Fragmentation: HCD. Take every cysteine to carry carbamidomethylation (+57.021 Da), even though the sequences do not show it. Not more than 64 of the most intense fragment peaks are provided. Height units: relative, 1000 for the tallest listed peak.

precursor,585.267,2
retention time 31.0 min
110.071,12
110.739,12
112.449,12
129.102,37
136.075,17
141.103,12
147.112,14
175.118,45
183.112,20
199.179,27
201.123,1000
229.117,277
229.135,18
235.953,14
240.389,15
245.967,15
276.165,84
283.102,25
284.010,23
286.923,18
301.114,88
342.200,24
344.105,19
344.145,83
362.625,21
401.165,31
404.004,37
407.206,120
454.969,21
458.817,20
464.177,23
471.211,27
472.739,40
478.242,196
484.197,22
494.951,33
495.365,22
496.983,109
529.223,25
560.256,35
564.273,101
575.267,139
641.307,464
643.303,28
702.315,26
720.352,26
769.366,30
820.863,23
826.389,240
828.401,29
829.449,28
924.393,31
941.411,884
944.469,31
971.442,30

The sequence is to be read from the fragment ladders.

In neutral form, the 2+ precursor at m/z 585.267 has a mass of 1168.519 Da.

Reading from the C-terminal end, the y series starts at water plus a proton (19.018):
y1 175.118: +156.100 = R
y2 276.165: +101.047 = T
y3 407.206: +131.041 = M
y4 478.242: +71.036 = A
y5 641.307: +163.065 = Y
y6 769.366: +128.059 = Q
y7 826.389: +57.023 = G
y8 941.411: +115.022 = D
From: last y ion; to: whole peptide (MH+); difference: 228.12 = a gap that could be D + L/I, or E + V

b ions, from the N-terminus, starting at a proton (1.007):
b2 229.117: +228.110 = a gap that could be D + L/I, or E + V, or M + P
b3 344.145: +115.028 = D
b4 401.165: +57.020 = G
b5 529.223: +128.058 = Q

Sequence with mass gaps: <gap 228.110>DGQYAMTR.

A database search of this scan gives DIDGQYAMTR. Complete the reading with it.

DI accounts for the 228.110 gap (calc. 228.111).
The peptide's calculated mass is 1168.518 Da.

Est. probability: 0.99
Fragment annotation: immonium Y at 136.08, y1 at 175.12, a2 at 201.12, b2 at 229.12, y2 at 276.17, int DGQ at 301.11, b3 at 344.15, b4 at 401.17, y3 at 407.21, int DGQY at 464.18, y8^2 at 471.21, y4 at 478.24, b5 at 529.22, y5 at 641.31, y6 at 769.37, y7 at 826.39, y8-17 at 924.39, y8 at 941.41